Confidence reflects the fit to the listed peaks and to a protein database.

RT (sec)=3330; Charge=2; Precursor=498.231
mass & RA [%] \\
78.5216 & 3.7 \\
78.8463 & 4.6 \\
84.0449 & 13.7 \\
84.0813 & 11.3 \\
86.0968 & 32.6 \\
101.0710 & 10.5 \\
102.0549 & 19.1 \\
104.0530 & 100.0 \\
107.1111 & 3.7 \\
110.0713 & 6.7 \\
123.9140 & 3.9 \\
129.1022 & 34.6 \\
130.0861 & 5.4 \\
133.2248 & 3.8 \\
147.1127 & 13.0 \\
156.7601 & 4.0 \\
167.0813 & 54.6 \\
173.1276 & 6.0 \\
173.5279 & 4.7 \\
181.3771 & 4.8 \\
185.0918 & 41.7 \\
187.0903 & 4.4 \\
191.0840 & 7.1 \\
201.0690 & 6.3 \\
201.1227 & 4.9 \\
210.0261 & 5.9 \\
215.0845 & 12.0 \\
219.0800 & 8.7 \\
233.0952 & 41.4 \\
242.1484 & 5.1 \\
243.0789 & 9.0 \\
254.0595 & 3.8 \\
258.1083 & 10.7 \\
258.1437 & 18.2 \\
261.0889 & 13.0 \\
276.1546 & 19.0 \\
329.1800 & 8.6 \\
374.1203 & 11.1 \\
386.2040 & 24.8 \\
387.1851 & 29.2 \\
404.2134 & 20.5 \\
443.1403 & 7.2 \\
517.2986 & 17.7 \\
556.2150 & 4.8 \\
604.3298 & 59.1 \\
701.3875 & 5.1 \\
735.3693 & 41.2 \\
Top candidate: EMMSIQEK
Probability: 99%
Modifications: none | Calculated monoisotopic mass: 994.4464 Da | Explained intensity: 77% | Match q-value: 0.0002 | Observed mass: 994.447 Da | Stretches of unproven order: E1-M2
Fragment annotation:
84.04 → immonium E-H2O
84.08 → immonium K-NH3
86.10 → immonium L/I
101.07 → immonium Q
102.05 → a1
104.05 → immonium M
129.10 → y1-H2O
130.09 → y1-NH3
147.11 → y1
173.13 → internal-SI-CO
191.08 → internal-MS-CO
201.07 → internal-MS-H2O
201.12 → internal-SI
219.08 → internal-MS
233.10 → a2
242.15 → internal-IQ
243.08 → b2-H2O
258.11 → internal-QE
258.14 → y2-H2O
261.09 → b2
276.15 → y2
329.18 → internal-SIQ
374.12 → b3-H2O
386.20 → y3-H2O
387.19 → y3-NH3
404.21 → y3
517.30 → y4
604.33 → y5
735.37 → y6

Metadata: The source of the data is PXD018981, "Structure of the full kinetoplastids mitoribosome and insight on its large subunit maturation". Species in the dataset: Leishmania tarentolae and Trypanosoma cruzi cruzi. The digesting enzyme was trypsin. The instrument used was Q Exactive.